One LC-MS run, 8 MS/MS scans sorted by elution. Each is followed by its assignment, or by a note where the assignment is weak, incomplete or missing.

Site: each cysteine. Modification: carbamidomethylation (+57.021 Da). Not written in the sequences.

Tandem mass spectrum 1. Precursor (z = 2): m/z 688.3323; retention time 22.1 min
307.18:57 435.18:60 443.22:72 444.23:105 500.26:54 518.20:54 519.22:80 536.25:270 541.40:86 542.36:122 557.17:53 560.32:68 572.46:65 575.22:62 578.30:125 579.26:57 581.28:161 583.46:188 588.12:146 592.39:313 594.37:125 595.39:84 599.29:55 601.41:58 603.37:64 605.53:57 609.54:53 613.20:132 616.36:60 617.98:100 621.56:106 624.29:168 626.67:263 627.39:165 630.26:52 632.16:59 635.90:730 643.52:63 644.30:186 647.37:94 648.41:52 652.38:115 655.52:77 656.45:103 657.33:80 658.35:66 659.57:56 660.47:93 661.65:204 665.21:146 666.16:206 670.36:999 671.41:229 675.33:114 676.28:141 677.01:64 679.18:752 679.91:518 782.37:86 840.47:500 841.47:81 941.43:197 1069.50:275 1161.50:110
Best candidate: TIGHGQVFTQNSS - 99%
Fragment ions: prec-H2O++ = 679.18, b12++ = 635.90, b8 = 840.47, b11++ = 592.39, b10 = 1069.50, y5 = 536.25, b9 = 941.43, y11++ = 581.28, b7-NH3 = 676.28, b6 = 594.37, b7-H2O = 675.33, y11 = 1161.50, y7 = 782.37, b8 isotope = 841.47, y5-NH3 = 519.22, y4 = 435.18, y3 = 307.18, y5-H2O = 518.20

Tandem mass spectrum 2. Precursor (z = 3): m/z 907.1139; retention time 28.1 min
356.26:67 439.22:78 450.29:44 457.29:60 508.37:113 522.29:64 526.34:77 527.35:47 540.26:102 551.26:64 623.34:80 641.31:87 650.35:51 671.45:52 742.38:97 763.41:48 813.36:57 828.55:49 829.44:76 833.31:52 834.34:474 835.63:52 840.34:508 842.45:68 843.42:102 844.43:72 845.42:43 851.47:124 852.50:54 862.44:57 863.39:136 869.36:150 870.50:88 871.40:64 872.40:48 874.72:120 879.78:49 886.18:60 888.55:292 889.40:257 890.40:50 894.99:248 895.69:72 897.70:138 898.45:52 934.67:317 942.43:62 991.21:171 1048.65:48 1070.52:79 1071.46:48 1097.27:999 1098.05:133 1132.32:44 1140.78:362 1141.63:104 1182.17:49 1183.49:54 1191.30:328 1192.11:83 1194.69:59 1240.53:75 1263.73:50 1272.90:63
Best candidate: ISHTSPDIPLSTQTGIQENCAHGVR with an M+1 precursor - 99%
Fragment ions: y20++ = 1097.27, y23+++ = 840.34, y21++ = 1140.78, y22++ = 1191.30, y17++ = 934.67, y18++ = 991.21, y24+++ = 869.36, b8 = 851.47, b5-H2O = 508.37, b6 = 623.34, y9 = 1070.52, b4 = 439.22, b5 = 526.34, y15++ = 829.44, y11 = 1240.53, b24++ = 1272.90, y8 = 942.43, y16++ = 886.18, b22++ = 1194.69, y7 = 813.36, y10 = 1183.49, b8 isotope = 852.50, y12++ = 671.45, y9 isotope = 1071.46, y19++ = 1048.65, y4-H2O = 450.29

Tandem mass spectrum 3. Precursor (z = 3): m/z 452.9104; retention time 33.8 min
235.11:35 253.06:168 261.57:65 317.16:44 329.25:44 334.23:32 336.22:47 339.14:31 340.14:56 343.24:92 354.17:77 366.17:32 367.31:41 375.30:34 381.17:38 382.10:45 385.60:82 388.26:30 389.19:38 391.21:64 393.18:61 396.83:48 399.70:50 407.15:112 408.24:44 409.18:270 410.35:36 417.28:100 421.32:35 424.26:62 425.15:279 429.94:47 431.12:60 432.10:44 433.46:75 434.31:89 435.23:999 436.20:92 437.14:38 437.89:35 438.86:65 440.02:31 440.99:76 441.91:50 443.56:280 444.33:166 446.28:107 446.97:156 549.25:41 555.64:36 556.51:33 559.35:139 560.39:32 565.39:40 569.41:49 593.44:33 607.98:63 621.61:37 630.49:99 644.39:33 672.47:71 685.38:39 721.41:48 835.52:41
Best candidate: FIAGLGLYGSSSGK - 25%
Fragment ions: b6 = 559.35, y7++ = 343.24, b7 = 672.47, b8 = 835.52, y7 = 685.38, b4 = 389.19, b6 isotope = 560.39

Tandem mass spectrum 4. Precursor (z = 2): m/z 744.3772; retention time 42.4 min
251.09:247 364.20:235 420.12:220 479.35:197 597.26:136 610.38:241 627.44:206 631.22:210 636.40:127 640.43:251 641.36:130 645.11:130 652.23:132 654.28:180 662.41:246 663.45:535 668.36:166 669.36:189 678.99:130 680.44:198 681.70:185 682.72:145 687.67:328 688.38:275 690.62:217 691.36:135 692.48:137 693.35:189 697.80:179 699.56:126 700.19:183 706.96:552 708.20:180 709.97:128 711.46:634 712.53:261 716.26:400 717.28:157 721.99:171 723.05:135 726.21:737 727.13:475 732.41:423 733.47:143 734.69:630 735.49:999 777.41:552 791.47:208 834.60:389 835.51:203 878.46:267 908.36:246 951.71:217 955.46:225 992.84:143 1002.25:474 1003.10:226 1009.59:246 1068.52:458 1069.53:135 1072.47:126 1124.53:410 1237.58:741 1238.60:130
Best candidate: LHIDMTPFLKESG - 90%
Fragment ions: prec-H2O++ = 735.49, y11 = 1237.58, b6 = 711.46, y7 = 777.41, b12++ = 706.96, b11++ = 663.45, b9 = 1068.52, y10 = 1124.53, y8 = 878.46, b6 isotope = 712.53, b2 = 251.09, y9 = 1009.59, b5 = 610.38, b3 = 364.20, b8 = 955.46, y4 = 420.12, y6 = 680.44, b4 = 479.35, b6-H2O = 693.35, b9 isotope = 1069.53, y11 isotope = 1238.60

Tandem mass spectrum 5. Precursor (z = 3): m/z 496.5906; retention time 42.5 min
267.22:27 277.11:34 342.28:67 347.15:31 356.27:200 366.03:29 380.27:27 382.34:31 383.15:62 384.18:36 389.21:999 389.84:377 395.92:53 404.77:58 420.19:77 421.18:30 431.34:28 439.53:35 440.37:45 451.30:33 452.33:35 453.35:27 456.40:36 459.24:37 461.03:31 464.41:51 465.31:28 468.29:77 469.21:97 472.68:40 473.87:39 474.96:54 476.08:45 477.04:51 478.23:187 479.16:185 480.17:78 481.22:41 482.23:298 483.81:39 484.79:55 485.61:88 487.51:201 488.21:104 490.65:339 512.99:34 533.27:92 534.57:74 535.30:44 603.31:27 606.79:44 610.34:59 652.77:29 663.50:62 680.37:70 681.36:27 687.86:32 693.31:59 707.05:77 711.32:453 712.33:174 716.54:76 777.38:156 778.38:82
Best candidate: LHIDMTPFLKESG - 99%
Fragment ions: y7++ = 389.21, b6 = 711.32, prec-H2O+++ = 490.65, b6++ = 356.27, b8++ = 478.23, b6 isotope = 712.33, y7 = 777.38, b8-H2O++ = 469.21, y5 = 533.27, y7 isotope = 778.38, y4 = 420.19, y6 = 680.37, y12++ = 687.86, y4 isotope = 421.18, y6 isotope = 681.36

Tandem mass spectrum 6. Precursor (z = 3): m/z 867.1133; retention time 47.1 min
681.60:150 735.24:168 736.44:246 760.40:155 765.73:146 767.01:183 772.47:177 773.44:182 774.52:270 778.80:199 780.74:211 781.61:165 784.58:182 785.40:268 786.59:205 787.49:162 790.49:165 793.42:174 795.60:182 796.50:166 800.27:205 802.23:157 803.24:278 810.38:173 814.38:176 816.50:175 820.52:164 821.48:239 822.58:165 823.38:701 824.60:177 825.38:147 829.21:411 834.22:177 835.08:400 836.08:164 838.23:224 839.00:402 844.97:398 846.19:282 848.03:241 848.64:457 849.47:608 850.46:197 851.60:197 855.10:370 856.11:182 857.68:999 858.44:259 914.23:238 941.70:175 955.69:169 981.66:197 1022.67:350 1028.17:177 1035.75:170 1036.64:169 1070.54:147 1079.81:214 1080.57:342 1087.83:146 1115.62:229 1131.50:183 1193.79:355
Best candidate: unassigned

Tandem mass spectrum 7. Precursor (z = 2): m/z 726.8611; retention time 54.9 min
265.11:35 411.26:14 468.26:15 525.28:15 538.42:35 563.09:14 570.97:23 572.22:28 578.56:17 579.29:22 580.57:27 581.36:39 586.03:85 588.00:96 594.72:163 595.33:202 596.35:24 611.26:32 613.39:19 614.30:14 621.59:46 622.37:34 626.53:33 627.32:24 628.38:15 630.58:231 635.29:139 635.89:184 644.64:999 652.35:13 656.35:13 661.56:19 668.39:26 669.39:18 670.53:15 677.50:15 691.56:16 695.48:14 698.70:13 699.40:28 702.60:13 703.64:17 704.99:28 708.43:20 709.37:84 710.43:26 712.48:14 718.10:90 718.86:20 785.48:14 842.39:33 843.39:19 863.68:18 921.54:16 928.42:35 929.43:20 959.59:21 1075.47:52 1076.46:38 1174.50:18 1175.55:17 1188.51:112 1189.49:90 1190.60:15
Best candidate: GSHESLGPYFLVF - 98%
Fragment ions: b12++ = 644.64, b11++ = 594.72, b12-H2O++ = 635.29, b11 = 1188.51, prec-H2O++ = 718.10, b11 isotope = 1189.49, b10 = 1075.47, b10 isotope = 1076.46, y2 = 265.11, b9 = 928.42, y7 = 842.39, b6 = 611.26, b7 = 668.39, b9 isotope = 929.43, y7 isotope = 843.39, y4 = 525.28

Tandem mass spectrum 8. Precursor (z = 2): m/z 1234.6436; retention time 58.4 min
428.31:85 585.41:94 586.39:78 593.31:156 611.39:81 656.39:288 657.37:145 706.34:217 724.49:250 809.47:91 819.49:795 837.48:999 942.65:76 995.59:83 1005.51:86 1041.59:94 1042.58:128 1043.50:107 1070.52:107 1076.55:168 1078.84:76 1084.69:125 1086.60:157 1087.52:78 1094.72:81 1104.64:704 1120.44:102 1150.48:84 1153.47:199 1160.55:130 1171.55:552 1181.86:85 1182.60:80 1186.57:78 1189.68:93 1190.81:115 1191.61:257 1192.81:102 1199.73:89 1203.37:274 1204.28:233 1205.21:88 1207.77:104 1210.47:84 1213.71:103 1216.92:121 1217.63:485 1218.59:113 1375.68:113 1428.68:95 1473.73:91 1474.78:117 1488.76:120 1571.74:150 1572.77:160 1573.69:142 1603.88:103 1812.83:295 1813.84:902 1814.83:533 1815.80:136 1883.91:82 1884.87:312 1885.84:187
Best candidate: MVQLIAPLEVM(ox)WNEAADLKPLA - 70%
Fragment ions: y16 or b16 = 1812.83, y6 or b6 = 656.39, b10-H2O = 1076.55, b5 = 585.41, y10 = 1041.59, y13 = 1473.73, y4 = 428.31, b9 = 995.59, y17 = 1883.91, b10 = 1094.72, y17++ = 942.65

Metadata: Conditions of this sample: run type: standard; material: synthetic tryptic peptide pool. Peptides were fragmented with CID and the spectra were recorded on Orbitrap Fusion ETD. MS2 resolution: low (0.5 m/z tolerance). The sample consists of synthetic peptides.